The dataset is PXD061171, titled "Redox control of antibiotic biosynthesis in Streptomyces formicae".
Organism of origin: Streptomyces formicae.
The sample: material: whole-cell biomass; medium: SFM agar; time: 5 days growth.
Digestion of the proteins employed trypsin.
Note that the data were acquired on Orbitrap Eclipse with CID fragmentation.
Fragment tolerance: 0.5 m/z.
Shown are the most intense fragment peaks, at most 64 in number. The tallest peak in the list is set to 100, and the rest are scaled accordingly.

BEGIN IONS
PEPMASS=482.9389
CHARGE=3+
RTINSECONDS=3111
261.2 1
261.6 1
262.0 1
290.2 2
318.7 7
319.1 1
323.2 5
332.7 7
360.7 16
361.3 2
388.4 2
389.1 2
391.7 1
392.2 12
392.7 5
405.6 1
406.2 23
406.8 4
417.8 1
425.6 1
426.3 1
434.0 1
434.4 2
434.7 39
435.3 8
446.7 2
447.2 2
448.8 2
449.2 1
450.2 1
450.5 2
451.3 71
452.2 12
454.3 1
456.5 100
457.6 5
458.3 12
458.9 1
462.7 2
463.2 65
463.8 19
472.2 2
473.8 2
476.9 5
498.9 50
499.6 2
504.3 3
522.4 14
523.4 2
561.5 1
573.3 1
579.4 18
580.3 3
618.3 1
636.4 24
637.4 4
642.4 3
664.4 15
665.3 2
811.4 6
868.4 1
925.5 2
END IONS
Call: (+304.21)-AQC(+57.02)FGGAK(+304.21)
How sure: 99%
Chemical formula: C51[13C]14H105N13[15N]4O17S; Theoretical neutral mass: 1445.7946 Da; Mass error: +0.2 ppm; Explained intensity: 61%; Cleavages seen: 6 of 7; Protein's organism: Streptomyces formicae; Neutral mass: 1445.795 Da
Identified fragments: 451.3 y1; 522.4 y2; 579.4 y3; 290.2 y3^2; 318.7 y4^2; 392.2 y5^2; 472.2 y6^2; 504.3 b2; 664.4 b3; 811.4 b4; 406.2 b4^2; 868.4 b5; 434.7 b5^2; 925.5 b6; 463.2 b6^2; 498.9 b7^2; 636.4 a3 or y4; 452.2 y1 iso1; 523.4 y2 iso1; 580.3 y3 iso1; 665.3 b3 iso1